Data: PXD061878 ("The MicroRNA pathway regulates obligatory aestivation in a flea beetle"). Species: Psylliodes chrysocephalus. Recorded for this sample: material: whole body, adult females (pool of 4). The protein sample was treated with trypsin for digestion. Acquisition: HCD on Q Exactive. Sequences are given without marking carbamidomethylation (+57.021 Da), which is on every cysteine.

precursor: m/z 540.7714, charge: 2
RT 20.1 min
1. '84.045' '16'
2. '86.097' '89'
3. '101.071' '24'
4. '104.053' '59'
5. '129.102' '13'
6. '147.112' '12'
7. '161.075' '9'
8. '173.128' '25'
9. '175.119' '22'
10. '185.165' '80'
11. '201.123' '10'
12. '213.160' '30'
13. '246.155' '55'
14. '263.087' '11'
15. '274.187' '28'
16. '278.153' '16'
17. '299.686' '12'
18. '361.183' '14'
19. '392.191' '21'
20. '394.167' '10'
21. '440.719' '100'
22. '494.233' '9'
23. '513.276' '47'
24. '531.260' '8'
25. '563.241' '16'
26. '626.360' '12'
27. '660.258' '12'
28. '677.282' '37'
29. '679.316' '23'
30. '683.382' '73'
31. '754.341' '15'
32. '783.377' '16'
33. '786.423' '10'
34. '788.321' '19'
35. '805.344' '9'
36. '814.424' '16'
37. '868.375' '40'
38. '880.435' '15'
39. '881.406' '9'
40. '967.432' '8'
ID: IVNYDSDVR
Match confidence: very high
Modifications: none | Mass error: +3.2 ppm | Matched intensity: 30% | Bond coverage: 5 of 8 | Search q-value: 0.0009 | Protein match: Uncharacterized protein (PSYICH_LOCUS5894, A0A9P0CRC8) | Observed mass: 1079.528 Da
Annotation:
- 86.097: immonium L/I
- 175.119: y1
- 185.165: a2
- 213.160: b2
- 274.187: y2
- 754.341: y6
- 868.375: y7
- 967.432: y8
Another precursor seems to contribute: RLQDIGMQNSDDAR [z=3] - y2 246.155, y3 361.183, b4 513.276, y5 563.241, b5 626.360, y6 677.282, b6 683.382, y7 805.344, b7 814.424